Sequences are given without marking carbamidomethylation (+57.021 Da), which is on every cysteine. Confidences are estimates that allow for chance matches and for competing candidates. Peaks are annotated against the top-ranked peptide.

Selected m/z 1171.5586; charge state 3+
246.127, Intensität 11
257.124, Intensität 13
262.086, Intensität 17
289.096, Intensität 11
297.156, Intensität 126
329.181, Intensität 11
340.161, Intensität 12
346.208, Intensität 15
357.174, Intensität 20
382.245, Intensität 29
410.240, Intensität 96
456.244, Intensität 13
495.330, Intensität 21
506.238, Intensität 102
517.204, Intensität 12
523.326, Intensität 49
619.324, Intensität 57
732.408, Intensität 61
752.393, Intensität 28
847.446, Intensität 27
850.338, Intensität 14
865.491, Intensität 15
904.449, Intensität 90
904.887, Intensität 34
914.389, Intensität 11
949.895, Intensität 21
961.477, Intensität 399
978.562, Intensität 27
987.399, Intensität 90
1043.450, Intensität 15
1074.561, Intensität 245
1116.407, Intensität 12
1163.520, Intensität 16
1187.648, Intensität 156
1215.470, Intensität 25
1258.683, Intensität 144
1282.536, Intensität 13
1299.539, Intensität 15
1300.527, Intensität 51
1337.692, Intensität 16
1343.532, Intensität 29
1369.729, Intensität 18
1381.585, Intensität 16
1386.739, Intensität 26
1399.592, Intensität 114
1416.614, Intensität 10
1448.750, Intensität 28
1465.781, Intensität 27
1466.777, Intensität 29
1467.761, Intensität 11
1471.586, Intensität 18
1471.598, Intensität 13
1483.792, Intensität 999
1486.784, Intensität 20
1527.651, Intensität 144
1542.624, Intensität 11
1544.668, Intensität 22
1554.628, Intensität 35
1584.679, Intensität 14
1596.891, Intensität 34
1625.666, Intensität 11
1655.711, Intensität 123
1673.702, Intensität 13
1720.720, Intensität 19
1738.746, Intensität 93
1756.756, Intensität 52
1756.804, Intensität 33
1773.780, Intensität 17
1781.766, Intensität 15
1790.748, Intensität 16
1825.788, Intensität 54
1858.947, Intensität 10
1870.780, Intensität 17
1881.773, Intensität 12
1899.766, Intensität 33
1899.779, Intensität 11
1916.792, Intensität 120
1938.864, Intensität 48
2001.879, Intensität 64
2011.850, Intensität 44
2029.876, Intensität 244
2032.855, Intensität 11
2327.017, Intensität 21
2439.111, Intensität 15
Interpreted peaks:
y(14)+	1483.79
y(9)+	961.48
y(10)+	1074.56
b(18)+	2029.88
y(11)+	1187.65
b(14)+	1527.65
y(12)+	1258.68
internal PQA	297.16
b(15)+	1655.71
b(17)+	1916.79
b(13)+	1399.59
y(4)+	506.24
internal IPQA	410.24
b(16)-H2O+	1738.75
y(8)+	904.45
b(9)+	987.40
a(18)+	2001.88
y(6)+	732.41
y(5)+	619.32
b(16)+	1756.76
b(12)+	1300.53
internal PQALL	523.33
b(18)-H2O+	2011.85
y(15)+	1596.89
b(17)-NH3+	1899.77
y(14)-NH3+	1466.78
y(14)-H2O+	1465.78
y(13)+	1386.74
b(17)-H2O++	949.90
b(4)+	357.17
internal TC	262.09
b(13)-H2O+	1381.59
b(21)++	1163.52
y(3)+	346.21
b(22)+	2439.11
b(8)+	850.34
internal QQ	257.12
b(5)+	517.20
y(3)-NH3+	329.18
internal CQ	289.10
Shortlist: {"AIGDCGFEHPSEVQQTCIPQALLGGDIICQAK": "very high, 99%"}
Modified residues: only the fixed ones
Formula: C149H238N42O50S3
Theoretical neutral mass: 3511.6534 Da
Precursor mass error: +0.2 ppm
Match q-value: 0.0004
Protein match: ATP-dependent RNA helicase SUB2 (BJF96_g3778, A0AA44WL24)
Taxon: Verticillium dahliae
Precursor neutral mass: 3511.654 Da

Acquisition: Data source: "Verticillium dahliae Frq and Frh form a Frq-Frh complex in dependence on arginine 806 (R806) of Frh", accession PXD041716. The sample originates from Verticillium dahliae JR2. The sample: strain: JR2; material: mycelium; medium: simulated xylem medium; time: 2 days; extract: GFP pull-down eluate. Peptides were produced with trypsin as the protease. Measured on Q Exactive HF. Where isotope peaks gave a fragment's charge, it was converted to its singly charged m/z.